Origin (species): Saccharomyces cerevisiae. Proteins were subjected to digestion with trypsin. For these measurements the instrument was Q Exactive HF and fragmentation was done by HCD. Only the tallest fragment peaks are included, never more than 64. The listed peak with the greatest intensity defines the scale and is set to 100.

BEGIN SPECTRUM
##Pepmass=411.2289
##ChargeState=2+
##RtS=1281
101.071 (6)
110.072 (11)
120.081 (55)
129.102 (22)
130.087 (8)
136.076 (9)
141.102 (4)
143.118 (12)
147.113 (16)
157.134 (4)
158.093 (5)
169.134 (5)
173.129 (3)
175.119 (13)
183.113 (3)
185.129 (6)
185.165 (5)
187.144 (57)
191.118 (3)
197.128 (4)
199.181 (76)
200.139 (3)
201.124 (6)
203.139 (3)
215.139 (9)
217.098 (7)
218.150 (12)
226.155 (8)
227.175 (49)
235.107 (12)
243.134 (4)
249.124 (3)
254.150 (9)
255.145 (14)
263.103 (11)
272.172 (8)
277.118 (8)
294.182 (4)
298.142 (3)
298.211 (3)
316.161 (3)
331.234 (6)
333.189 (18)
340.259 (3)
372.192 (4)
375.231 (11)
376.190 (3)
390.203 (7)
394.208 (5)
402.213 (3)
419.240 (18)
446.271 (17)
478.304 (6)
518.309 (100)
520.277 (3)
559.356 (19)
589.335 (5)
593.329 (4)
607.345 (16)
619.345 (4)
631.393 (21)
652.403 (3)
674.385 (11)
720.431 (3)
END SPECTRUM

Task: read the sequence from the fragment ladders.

For the precursor at m/z 411.2289 in charge state 2+, the neutral mass is 820.443 Da.

y ions read from the C-terminal end; the starting point is water plus a proton (19.018):
y1 175.119: +156.101 = R
y3 333.189: +158.070 = maybe A + S, or G + T; order not shown
y4 446.271: +113.082 = L/I
y5 559.356: +113.085 = L/I
y6 674.385: +115.029 = D
Gap from the last y ion to MH+: 147.07 = F

b series read N-terminus first; origin at a proton (1.007):
b2 263.103: +262.096 = maybe D + F, or M + M; order not shown
b3 376.190: +113.087 = L/I

Together the steps give FDLL[158.070]R, with each open stretch written as its mass. Mass does not tell L from I, so L stands for either.

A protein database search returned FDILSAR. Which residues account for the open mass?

158.070 Da is SA, whose residues add up to 158.069.
Total: 820.444 Da calculated, 820.443 Da from the precursor.

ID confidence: high
Ions assigned:
175.12: y1+
333.19: y3+
446.27: y4+
559.36: y5+
674.39: y6+
263.10: b2+
376.19: b3+
158.09: y1-NH3+
316.16: y3-NH3+
235.11: a2+
120.08: Imm-F